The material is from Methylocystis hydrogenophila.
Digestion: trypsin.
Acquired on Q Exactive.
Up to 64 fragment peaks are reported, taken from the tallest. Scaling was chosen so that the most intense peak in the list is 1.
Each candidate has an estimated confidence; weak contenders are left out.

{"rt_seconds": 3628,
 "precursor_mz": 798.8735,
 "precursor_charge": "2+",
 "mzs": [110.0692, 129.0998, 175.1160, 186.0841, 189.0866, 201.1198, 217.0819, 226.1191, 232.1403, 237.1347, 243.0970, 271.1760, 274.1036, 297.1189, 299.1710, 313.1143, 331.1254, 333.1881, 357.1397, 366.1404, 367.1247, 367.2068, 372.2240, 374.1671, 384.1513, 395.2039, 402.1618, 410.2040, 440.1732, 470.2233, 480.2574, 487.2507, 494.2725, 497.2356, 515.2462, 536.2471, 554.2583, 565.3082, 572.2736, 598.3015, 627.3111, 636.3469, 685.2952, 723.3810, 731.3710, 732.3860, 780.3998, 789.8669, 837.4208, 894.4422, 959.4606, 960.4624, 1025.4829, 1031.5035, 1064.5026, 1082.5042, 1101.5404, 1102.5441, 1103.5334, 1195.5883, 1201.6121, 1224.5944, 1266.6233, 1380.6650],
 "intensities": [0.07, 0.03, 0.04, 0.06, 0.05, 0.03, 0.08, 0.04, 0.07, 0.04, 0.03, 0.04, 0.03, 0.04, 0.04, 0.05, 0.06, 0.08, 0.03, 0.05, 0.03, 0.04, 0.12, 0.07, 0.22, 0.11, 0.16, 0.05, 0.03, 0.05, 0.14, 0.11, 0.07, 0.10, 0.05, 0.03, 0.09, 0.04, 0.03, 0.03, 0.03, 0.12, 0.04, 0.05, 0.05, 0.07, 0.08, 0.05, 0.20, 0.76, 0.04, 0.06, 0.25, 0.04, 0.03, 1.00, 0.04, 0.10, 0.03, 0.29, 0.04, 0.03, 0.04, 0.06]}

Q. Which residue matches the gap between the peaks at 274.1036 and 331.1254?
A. With a residue mass of 57.0215, glycine (G) matches the gap of 57.0218.

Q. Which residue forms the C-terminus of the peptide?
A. It is arginine (R).

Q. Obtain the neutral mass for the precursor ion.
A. Neutral mass = 2 × (m/z − 1.00728) = 1595.732 Da.

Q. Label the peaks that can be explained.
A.
ion	m/z
y2 +GR	232.1403
y3 +T	333.1881
y4 +F	480.2574
y6 +GV	636.3469
y7 +S	723.3810
y8 +G	780.3998
y9 +G	837.4208
y10 +G	894.4422
y11 +M	1025.4829
y12 +G	1082.5042
y13 +L	1195.5883
y13(2+)	598.3015
y14 +A	1266.6233
y16 +GG	1380.6650
b2 +SE	217.0819
b3 +G	274.1036
b4 +G	331.1254
b5 +A	402.1618
b6 +L	515.2462
y12-18	1064.5026
b4-18	313.1143
b5-18	384.1513
b6-18	497.2356
b7-18	554.2583
b8-18	685.2952
a2	189.0866
a5	374.1671
a6	487.2507
prec-18(2+)	789.8669
int. GGAL	299.1710

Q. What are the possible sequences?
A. SEGGALGMGGGSGVFTGR - almost certain

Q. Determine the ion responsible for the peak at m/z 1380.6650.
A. That's y16 at m/z 1380.6650, in other words the last 16 residues (GGALGMGGGSGVFTGR), charge 1+.

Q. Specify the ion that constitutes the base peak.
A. Identity of m/z 1082.5042: y12 - the last 12 residues (GMGGGSGVFTGR), charge 1+.

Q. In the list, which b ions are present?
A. b2, b3, b4, b5 and b6.

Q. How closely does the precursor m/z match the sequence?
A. A theoretical m/z of 798.8754 puts the error at -2.4 ppm.